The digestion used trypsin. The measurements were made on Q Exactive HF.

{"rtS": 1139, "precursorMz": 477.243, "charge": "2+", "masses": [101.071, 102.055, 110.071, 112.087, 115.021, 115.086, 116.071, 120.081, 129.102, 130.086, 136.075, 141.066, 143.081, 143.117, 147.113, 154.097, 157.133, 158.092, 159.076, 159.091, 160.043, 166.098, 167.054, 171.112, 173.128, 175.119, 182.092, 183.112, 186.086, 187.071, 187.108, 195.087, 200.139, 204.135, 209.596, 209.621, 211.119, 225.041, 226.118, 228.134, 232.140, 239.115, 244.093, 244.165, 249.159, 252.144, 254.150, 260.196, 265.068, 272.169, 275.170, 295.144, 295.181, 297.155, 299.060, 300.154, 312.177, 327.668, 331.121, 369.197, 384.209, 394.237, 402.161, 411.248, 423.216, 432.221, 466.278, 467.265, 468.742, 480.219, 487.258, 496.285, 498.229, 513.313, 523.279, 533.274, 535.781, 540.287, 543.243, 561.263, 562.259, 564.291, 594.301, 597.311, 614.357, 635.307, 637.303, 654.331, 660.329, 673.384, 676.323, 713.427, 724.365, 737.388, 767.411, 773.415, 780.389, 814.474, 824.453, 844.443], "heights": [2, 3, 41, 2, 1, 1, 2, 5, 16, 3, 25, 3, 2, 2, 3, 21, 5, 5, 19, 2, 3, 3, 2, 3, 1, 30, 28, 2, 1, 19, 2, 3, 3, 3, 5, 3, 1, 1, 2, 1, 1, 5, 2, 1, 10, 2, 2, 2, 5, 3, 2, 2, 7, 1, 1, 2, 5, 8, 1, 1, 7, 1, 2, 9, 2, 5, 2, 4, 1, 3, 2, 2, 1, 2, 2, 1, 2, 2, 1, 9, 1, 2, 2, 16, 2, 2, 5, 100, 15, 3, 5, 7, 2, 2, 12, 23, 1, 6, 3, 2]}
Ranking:
* DAIGGEVHR [99%]
Modifications: none | Intensity explained: 48% | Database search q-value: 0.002 | Precursor neutral mass: 952.471 Da | Termini: one end was not made by the enzyme | Residues the ladder does not order: D1-A2
Peak assignments: 175.12 = y1, 312.18 = y2, 411.25 = y3, 540.29 = y4, 597.31 = y5, 654.33 = y6, 327.67 = y6²⁺, 767.41 = y7, 384.21 = y7²⁺, 187.07 = b2, 300.15 = b3, 543.24 = b6, 158.09 = y1-NH3, 637.30 = y6-NH3, 159.08 = a2, 143.12 = internal IG-CO, 171.11 = internal IG, 228.13 = internal IGG, 244.09 = internal GGE, 102.06 = imm E, 110.07 = imm H, 112.09 = imm R-NH3